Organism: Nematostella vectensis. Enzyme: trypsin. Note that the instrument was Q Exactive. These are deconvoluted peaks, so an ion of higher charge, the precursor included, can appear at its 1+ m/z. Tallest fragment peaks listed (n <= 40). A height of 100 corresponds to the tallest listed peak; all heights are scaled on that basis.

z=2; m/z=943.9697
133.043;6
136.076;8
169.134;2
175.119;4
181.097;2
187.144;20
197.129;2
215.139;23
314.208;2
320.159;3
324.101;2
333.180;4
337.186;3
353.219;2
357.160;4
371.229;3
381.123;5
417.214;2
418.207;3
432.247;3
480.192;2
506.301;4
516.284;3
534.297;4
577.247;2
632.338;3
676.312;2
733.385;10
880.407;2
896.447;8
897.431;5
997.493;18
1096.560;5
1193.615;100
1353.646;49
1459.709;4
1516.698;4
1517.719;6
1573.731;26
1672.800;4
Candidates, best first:
1) TLVGYC(cam)PVTYTTLNER (confident)
Modified residues: carbamidomethylation on C6 | Chemical formula: C83H131N21O27S | Theoretical neutral mass: 1885.9244 Da | Share of listed intensity explained: 91% | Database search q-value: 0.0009 | Species: Nematostella vectensis | Precursor neutral mass: 1885.925 Da | Order not shown by the fragments: T1-L2, T12-L13, N14-E15
Peak annotations: y1 (175.119) | y3 (418.207) | y5 (632.338) | y6 (733.385) | y7 (896.447) | y8 (997.493) | y9 (1096.560) | y10 (1193.615) | y11 (1353.646) | y12 (1516.698) | y13 (1573.731) | y14 (1672.800) | b2 (215.139) | b3 (314.208) | b4 (371.229) | b5 (534.297) | b2-H2O (197.129) | b4-H2O (353.219) | b5-H2O (516.284) | b6-H2O (676.312) | a2 (187.144) | a5 (506.301) | int(VGY) (320.159) | int(YC(cam)) (324.101) | int(C(cam)PV) (357.160) | int(GYC(cam)) (381.123) | int(VGYC(cam)) (480.192) | immonium C(cam) (133.043) | immonium Y (136.076)